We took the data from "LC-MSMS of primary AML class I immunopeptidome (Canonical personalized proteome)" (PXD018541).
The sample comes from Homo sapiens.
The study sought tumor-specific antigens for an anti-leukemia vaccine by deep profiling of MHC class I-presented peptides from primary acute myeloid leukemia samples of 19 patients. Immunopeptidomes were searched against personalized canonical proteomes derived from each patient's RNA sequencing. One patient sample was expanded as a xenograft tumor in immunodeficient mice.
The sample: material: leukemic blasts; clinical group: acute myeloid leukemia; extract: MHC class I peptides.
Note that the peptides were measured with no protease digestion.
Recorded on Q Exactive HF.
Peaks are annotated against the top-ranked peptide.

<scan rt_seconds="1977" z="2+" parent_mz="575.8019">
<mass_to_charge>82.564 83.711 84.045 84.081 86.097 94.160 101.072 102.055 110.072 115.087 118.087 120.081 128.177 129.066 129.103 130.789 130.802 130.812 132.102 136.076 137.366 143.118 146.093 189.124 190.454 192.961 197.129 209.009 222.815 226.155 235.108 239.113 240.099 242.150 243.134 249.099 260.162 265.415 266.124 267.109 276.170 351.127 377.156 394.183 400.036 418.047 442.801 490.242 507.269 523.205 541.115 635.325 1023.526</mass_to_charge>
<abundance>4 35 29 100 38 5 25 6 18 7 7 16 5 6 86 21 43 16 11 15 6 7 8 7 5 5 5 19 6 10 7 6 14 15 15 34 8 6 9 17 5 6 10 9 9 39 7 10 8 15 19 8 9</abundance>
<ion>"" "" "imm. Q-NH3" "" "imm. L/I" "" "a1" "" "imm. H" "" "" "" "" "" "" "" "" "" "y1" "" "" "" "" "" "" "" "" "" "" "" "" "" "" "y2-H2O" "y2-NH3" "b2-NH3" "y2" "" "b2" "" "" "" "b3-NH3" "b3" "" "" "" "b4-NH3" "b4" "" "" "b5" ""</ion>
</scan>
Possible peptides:
  QHQLQQQQL (0.99)
PTMs: none | Chemical formula: C48H79N17O16 | Mass error: +0.2 ppm | Explained intensity: 29% | Cleavages seen: 6 of 8 | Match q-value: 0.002 | Order not shown by the fragments: Q1-H2